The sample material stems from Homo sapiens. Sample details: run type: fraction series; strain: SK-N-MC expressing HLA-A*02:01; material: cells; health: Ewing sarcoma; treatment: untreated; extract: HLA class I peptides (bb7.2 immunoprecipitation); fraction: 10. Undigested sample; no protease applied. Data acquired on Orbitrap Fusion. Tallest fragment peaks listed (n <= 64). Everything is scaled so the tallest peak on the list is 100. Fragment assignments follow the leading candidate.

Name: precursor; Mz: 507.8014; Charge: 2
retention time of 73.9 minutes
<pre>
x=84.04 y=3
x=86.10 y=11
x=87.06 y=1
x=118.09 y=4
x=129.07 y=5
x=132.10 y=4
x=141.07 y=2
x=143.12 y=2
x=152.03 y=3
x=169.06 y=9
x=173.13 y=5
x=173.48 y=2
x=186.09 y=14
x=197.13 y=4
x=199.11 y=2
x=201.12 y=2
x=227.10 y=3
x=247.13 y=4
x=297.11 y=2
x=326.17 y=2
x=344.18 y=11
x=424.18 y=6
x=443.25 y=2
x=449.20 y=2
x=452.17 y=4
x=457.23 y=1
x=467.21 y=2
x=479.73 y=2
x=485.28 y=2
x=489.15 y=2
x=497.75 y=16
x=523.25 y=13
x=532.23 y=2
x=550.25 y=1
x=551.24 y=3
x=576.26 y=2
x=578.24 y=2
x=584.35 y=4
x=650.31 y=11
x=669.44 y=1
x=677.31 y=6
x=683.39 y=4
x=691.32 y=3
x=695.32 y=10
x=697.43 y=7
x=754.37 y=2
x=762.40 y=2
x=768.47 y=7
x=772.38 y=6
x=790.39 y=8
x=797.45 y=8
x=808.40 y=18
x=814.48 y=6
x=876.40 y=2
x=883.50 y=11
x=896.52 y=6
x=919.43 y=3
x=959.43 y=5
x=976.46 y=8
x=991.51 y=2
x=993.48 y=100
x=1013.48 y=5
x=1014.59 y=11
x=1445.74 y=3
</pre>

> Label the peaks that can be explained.
132.10  y1 +L
247.13  y2 +D
814.48  y7
201.12  b2 +SI
485.28  b4 +QR
584.35  b5 +V
697.43  b6 +L
768.47  b7 +A
883.50  b8 +D
797.45  y7-NH3
173.13  a2
669.44  a6
1014.59  precursor
84.04  Q-NH3 immonium
86.10  L/I immonium

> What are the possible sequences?
SIQRVLADL
Probability correct: 0.99

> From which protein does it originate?
Prefoldin subunit 4 (PFDN4, Q9NQP4), residues 107 to 115.